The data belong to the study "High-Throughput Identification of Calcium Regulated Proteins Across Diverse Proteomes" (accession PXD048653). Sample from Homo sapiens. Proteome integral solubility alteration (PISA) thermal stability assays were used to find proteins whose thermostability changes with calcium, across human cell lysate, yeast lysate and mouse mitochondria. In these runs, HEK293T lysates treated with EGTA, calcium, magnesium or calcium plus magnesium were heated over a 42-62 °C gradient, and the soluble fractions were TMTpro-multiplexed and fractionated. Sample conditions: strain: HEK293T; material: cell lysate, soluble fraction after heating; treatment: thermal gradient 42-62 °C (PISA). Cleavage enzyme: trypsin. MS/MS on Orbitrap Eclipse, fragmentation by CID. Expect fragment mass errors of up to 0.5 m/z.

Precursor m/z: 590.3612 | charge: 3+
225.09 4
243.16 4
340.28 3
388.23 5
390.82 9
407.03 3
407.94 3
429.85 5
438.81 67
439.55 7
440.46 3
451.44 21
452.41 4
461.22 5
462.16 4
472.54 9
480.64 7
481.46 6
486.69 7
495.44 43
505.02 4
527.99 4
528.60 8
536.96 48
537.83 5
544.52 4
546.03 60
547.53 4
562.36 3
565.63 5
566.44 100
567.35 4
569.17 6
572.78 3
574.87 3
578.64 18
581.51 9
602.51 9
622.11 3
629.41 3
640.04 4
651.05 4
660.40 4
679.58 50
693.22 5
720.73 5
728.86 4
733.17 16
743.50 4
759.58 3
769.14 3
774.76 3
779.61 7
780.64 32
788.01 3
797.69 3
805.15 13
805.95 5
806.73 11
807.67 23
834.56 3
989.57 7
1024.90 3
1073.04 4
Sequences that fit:
* (ac)-SLSNK(tmtpro)LTLDK(tmtpro) - probable, 95%
Explained intensity: 62%; Cleavages seen: 7 of 9; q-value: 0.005; From protein: Phosphoglycerate kinase 1 (PGK1, P00558); Order taken from the database: S1-L2, N4-K5
Explained peaks: y1 451.44; y2 566.44; y3 679.58; y4 780.64; y4++ 390.82; y7++ 720.73; b2 243.16; b5++ 438.81; b6++ 495.44; b7++ 546.03; b8++ 602.51; b7-H2O++ 536.96; y1 isotope 452.41; y2 isotope 567.35